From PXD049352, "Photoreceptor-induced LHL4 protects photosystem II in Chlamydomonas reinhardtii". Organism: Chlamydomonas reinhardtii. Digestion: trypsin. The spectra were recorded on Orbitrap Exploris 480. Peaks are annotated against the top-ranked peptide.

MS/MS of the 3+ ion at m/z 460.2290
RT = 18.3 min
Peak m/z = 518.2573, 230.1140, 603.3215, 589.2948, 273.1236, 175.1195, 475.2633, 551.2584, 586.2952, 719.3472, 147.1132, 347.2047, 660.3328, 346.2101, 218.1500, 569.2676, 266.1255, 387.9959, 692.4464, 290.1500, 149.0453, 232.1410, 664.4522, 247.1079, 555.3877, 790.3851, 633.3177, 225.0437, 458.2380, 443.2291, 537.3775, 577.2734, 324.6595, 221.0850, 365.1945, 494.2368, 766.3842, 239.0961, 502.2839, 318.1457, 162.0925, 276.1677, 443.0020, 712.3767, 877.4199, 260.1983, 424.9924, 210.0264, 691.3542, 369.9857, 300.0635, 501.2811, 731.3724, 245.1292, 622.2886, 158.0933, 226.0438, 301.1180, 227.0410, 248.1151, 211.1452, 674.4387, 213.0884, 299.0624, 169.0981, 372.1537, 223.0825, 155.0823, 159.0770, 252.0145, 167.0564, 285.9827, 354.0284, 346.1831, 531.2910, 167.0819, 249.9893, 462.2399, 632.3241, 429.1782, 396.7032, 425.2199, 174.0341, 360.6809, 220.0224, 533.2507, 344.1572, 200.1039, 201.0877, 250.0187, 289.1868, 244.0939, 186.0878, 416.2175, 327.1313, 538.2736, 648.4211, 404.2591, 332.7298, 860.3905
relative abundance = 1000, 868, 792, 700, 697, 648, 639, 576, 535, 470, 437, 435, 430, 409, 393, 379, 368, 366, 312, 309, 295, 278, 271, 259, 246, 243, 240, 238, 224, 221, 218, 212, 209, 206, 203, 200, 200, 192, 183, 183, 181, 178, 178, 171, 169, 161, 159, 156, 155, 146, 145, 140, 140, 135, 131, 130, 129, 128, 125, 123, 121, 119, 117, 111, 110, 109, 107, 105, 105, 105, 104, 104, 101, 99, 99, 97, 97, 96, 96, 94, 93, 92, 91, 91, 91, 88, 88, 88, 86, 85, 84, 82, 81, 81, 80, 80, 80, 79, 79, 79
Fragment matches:
147.1132,y1
200.1039,internal-AAG
218.1500,y2
244.0939,internal-AGN[Deamidated]
248.1151,b3-H2O
266.1255,b3
289.1868,y3
324.6595,b7++
346.2101,y4
365.1945,b4
443.2291,y11++
494.2368,b5
518.2573,y6
533.2507,b6-H2O
551.2584,b6
589.2948,y7
660.3328,y8
691.3542,a8
719.3472,b8
731.3724,y9
790.3851,b9
Top hit: GAHVEGPAAAGN[Deamidated]GAAK (0.98)
Matched intensity: 30%
Cleavages seen: 12 of 15
Source protein: Dihydrolipoyl dehydrogenase (CHLRE_01g016514v5, A0A2K3E5S1)